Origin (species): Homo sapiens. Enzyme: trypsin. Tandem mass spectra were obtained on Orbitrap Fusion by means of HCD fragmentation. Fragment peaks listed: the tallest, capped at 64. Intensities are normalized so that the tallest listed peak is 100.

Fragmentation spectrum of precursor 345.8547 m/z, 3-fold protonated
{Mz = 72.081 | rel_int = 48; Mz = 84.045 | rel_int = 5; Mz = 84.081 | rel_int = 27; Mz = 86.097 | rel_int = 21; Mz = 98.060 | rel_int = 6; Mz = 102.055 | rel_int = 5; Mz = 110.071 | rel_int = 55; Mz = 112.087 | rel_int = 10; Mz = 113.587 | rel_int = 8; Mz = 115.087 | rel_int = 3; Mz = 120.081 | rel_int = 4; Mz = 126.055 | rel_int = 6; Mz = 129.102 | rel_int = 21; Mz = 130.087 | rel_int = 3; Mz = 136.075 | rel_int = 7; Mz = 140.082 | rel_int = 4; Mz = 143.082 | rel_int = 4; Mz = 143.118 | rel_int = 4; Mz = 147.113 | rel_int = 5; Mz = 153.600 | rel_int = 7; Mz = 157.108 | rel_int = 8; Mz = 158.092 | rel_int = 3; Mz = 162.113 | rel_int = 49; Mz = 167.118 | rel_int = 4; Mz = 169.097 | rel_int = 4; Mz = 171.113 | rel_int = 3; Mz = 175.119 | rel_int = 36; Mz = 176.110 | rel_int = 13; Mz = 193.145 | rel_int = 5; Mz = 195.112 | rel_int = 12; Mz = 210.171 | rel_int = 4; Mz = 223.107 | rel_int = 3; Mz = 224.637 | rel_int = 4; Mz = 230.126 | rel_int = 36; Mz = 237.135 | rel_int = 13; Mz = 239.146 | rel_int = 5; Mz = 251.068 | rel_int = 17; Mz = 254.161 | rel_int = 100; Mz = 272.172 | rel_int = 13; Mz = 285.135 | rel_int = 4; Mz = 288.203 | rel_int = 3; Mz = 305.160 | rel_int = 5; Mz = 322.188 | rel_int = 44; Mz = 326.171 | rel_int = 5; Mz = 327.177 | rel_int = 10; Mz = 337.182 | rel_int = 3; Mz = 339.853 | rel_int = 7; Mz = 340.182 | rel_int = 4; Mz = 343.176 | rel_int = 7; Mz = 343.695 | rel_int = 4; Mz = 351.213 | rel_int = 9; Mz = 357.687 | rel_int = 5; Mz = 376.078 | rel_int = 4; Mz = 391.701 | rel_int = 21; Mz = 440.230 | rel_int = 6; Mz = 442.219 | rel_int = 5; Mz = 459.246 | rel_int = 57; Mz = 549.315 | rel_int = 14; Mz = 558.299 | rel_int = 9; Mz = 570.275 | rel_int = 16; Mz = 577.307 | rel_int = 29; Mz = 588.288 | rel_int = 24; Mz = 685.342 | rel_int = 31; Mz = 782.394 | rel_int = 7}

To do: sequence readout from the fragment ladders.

The precursor ion (m/z 345.8547, charge 3+) has a neutral mass of 1034.542 Da.

Reading from the C-terminal end, the y series starts at water plus a proton (19.018):
y1 175.119: +156.101 = R
y2 322.188: +147.069 = F
y3 459.246: +137.058 = H
y4 588.288: +129.042 = E
y5 685.342: +97.054 = P
y6 782.394: +97.052 = P
Last y -> MH+ (whole peptide): 253.16 = possibly P + R

Series: b; read from: N-terminus; start: a proton (1.007):
b2 254.161: +253.154 = possibly P + R
b3 351.213: +97.052 = P
b5 577.307: +226.094 = possibly E + P
The last b ion falls 440.23 short of MH+ minus water, which corresponds to a gap of unknown composition

Putting the steps together: [253.154]PPEHFR. This is not a full sequence.

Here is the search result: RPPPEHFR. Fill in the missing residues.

RP weighs 253.154, for the gap of 253.154.
Its calculated mass is 1034.541 Da, and the precursor gives 1034.542.

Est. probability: 99%
Fragment ions: 175.12 -> y1, 322.19 -> y2, 459.25 -> y3, 230.13 -> y3²⁺, 588.29 -> y4, 685.34 -> y5, 343.18 -> y5²⁺, 782.39 -> y6, 391.70 -> y6²⁺, 440.23 -> y7²⁺, 254.16 -> b2, 351.21 -> b3, 176.11 -> b3²⁺, 224.64 -> b4²⁺, 577.31 -> b5, 357.69 -> b6²⁺, 157.11 -> y1-H2O, 158.09 -> y1-NH3, 305.16 -> y2-NH3, 442.22 -> y3-NH3, 570.28 -> y4-H2O, 237.14 -> b2-NH3, 549.32 -> a5, 339.85 -> p-H2O³⁺, 340.18 -> p-NH3³⁺, 167.12 -> int. PP-CO, 195.11 -> int. PP, 285.14 -> int. HF, 84.05 -> Imm-E-H2O, 102.06 -> Imm-E, 110.07 -> Imm-H, 112.09 -> Imm-R-NH3, 120.08 -> Imm-F